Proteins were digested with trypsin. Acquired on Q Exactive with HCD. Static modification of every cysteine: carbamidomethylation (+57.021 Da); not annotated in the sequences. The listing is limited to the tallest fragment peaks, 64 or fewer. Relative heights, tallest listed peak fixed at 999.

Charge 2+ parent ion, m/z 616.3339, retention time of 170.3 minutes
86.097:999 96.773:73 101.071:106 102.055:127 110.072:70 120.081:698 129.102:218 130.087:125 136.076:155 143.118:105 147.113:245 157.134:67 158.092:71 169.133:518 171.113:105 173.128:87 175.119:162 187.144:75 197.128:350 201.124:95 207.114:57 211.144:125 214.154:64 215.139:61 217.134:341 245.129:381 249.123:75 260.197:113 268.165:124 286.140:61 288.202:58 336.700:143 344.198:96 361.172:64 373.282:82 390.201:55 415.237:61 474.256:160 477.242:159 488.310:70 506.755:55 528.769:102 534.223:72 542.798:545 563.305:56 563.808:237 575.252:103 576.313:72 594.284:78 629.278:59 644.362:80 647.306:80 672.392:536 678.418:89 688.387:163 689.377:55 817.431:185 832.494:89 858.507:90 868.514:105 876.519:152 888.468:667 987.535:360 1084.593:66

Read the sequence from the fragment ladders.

Precursor m/z 616.3339 at 2+ works out to 1230.653 Da neutral mass.

y ladder, starting at 19.018 for water plus a proton, read from the C-terminus:
y1 147.113: +128.095 = K
y2 260.197: +113.084 = L/I
y3 373.282: +113.085 = L/I
y4 488.310: +115.028 = D
y6 688.387: +200.077 = a gap, perhaps A + E
y7 817.431: +129.044 = E
y8 888.468: +71.037 = A
y9 987.535: +99.067 = V
y10 1084.593: +97.058 = P
Step from the final y ion to the whole peptide (MH+): 147.07 = F

b series, reading in from the N-terminus, initial value a proton (1.007):
b2 245.129: +244.122 = a gap, perhaps F + P, or L/I + M
b3 344.198: +99.069 = V
b4 415.237: +71.039 = A

The steps fix FPVAE<gap 200.077>DLLK, where a mass stands for residues that they leave open. L is written for L/I.

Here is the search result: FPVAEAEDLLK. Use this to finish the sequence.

- AE: calculated 200.080, observed 200.077
Its calculated mass is 1230.650 Da, and the precursor gives 1230.653.

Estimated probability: 99%
Ions assigned:
immonium L/I 86.097
immonium E 102.055
immonium F 120.081
y1-H2O 129.102
y1-NH3 130.087
int(VA-CO) 143.118
y1 147.113
int(PV-CO) 169.133
int(VA) 171.113
int(PV) 197.128
a2 217.134
b2 245.129
y2 260.197
int(PVA) 268.165
b3 344.198
y3 373.282
b4 415.237
y4 488.310
y10^2+ 542.798
y6 688.387
y7 817.431
y8 888.468
y9 987.535
y10 1084.593